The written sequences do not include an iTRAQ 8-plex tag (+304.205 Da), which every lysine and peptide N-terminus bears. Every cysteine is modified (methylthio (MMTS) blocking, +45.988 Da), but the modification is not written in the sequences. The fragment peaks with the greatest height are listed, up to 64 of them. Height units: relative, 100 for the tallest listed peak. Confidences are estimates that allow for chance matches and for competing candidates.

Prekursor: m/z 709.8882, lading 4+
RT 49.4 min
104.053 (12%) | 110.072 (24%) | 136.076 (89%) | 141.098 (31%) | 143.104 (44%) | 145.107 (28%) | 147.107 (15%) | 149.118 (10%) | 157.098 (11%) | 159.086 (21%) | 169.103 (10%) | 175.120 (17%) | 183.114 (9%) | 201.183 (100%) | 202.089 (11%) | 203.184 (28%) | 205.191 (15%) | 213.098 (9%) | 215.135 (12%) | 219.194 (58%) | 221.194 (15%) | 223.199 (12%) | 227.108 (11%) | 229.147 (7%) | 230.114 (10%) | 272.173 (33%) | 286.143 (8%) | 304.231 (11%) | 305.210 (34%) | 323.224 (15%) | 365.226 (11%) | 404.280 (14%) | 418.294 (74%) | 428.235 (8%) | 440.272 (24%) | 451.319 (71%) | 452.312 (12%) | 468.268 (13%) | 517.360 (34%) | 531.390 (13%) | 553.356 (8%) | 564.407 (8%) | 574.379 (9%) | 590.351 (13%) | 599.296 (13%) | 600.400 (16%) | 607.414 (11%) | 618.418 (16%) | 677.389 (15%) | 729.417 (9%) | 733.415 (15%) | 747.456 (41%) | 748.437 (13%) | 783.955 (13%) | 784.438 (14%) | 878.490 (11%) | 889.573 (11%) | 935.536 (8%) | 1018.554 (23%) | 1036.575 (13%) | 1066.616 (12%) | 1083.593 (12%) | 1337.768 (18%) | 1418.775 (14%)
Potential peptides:
* LVTEMGTYATQSALSSSRPTK (0.99)
Mass error: -0.9 ppm | Cleavages seen: 12 of 20 | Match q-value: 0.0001 | Residues the ladder does not order: G6-T7, Y8-A9, S12-A13, S15-T20
Marked peaks: 451.319: y1, 1066.616: y7, 590.351: y8^2, 1337.768: y10, 733.415: y11^2, 783.955: y12^2, 418.294: b1, 517.360: b2, 618.418: b3, 747.456: b4, 878.490: b5, 1036.575: b7, 600.400: b3-18, 1018.554: b7-18, 1418.775: p^2, 104.053: immonium M, 136.076: immonium Y

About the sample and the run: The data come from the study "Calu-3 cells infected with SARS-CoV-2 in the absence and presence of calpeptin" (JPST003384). Source species: Homo sapiens. Experimental condition: strain: Calu-3; material: cells. The proteins had been digested by trypsin. The instrument in this experiment was TripleTOF 5600.